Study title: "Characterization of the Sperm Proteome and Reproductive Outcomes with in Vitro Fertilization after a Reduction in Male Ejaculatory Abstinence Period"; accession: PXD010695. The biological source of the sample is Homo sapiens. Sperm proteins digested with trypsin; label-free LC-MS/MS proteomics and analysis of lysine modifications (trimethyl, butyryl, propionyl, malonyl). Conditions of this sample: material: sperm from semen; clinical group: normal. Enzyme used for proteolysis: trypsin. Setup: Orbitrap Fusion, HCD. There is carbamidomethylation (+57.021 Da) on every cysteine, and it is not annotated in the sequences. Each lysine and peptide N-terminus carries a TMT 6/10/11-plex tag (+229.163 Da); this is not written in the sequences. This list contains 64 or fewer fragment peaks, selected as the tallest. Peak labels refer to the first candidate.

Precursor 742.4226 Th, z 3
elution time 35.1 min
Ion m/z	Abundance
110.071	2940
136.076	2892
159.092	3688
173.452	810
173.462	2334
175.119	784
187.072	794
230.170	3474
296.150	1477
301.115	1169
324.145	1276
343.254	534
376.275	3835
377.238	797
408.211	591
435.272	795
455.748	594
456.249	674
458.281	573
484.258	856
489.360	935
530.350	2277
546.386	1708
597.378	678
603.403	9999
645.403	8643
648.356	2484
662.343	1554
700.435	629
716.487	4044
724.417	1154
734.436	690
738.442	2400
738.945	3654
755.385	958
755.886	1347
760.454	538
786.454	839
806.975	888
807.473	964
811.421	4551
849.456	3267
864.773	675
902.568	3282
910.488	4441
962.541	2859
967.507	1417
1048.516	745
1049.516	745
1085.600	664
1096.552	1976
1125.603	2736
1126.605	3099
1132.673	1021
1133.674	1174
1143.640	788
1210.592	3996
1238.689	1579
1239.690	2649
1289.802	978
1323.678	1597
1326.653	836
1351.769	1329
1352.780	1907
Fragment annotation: y1 +K 376.275, y2 +I 489.360, y3 +G 546.386, y4 +G 603.403, y5 +L 716.487, y6 +W 902.568, b4 648.356, b5 +Y 811.421, b6 +V 910.488, b7 +G 967.507, b8 +E 1096.552, b9 +N 1210.592, b10 +I 1323.678, int(GE) 187.072, int(GEN) 301.115, Imm-Y 136.076, Imm-W 159.092, cleaved tag 230.170
Candidate: AAFEYVGENIWLGGIK
Match confidence: 90%
Modified residues: only the fixed ones
Molecular formula: C100[13C]8H163N21[15N]2O27
Precursor mass error: +7.3 ppm
Bonds covered: 12 of 15
Taxon: Homo sapiens
Measured neutral mass: 2224.246 Da